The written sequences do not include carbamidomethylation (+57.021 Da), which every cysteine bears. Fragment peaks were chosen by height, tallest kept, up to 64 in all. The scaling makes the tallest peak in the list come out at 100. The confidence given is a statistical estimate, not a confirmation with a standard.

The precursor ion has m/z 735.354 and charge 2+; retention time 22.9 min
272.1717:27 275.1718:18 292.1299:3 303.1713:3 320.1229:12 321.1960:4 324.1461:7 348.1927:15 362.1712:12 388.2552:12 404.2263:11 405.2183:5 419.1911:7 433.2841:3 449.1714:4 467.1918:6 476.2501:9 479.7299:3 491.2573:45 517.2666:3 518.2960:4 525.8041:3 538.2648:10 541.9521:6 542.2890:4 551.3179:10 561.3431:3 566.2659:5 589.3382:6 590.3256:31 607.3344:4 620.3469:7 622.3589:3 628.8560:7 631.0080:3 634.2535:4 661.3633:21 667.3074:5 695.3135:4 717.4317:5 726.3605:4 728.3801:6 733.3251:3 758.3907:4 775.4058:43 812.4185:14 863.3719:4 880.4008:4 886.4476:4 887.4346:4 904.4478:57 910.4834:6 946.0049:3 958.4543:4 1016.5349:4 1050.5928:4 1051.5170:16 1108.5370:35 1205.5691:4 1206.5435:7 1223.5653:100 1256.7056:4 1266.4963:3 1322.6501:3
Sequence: FVDGFENAVSGTAR
Match probability: 99%
Mods: none
Source protein: DUF676 domain-containing protein (MXAN_2037, Q1DAQ6)
Position in protein: 50-63
Protein's organism: Myxococcus xanthus
Peptide ends: one end was not made by the enzyme
Order taken from the database: F1-V2, G11-R14
Ion assignments: 320.1229 = DGF internal, 362.1712 = b3, 404.2263 = y4, 419.1911 = b4, 491.2573 = y5, 538.2648 = a5, 566.2659 = b5, 590.3256 = y6, 661.3633 = y7, 775.4058 = y8, 904.4478 = y9, 1051.5170 = y10, 1108.5370 = y11, 1206.5435 = b12-H2O, 1223.5653 = y12

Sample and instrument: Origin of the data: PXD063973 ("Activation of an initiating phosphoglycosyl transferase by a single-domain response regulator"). Sampled organism(s): Myxococcus xanthus DK 1622. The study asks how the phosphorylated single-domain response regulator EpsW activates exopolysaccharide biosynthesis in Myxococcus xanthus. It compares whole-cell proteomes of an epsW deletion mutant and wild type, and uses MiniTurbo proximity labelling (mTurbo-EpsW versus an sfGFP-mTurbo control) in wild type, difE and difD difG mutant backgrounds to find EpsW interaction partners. Sample conditions: strain: DK1622 background; material: cells. The proteins were cleaved with trypsin. Tandem mass spectra were obtained on Orbitrap Exploris 480 by means of HCD fragmentation.